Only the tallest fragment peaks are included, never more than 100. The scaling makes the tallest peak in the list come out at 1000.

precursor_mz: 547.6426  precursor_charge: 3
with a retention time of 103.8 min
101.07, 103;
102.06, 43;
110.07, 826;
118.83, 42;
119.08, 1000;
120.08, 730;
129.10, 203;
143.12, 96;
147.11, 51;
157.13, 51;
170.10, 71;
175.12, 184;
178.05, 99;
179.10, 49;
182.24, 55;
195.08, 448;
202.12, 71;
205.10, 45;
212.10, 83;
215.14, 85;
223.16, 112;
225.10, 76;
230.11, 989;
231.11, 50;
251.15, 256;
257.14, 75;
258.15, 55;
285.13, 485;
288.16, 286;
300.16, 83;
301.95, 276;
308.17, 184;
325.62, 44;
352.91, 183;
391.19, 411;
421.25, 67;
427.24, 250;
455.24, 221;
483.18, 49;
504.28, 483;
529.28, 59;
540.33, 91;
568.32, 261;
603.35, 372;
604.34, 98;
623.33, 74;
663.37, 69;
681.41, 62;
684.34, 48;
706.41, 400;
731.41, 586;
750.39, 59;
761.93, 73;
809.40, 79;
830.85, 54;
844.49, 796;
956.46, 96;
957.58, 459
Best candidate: TQFGLHLLQVLSER 0.99
Molecular formula: C74H121N21O21
Calculated mass: 1639.9046 Da
Explained intensity: 60%
Bonds covered: 8 of 13
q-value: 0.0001
Assignments: 101.07 Q immonium, 102.06 E immonium, 110.07 H immonium, 120.08 F immonium, 175.12 y1, 202.12 a2, 205.10 int(FG), 212.10 b2-H2O, 223.16 int(LH-CO), 230.11 b2, 231.11 b2 M+1, 251.15 int(LH), 308.17 int(GLH), 391.19 y3, 455.24 int(FGLH), 504.28 y4, 529.28 b5-H2O, 603.35 y5, 684.34 b6, 706.41 y12^2, 731.41 y6, 761.93 y13-NH3^2, 844.49 y7, 957.58 y8

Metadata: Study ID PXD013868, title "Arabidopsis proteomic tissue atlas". The sample was sourced from Arabidopsis thaliana. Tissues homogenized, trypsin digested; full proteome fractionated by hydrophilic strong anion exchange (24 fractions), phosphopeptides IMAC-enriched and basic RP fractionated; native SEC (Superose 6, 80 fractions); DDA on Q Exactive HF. Experimental condition: strain: Columbia-0; genotype: wild type. The sample was digested using trypsin. Measured on Q Exactive HF (HCD).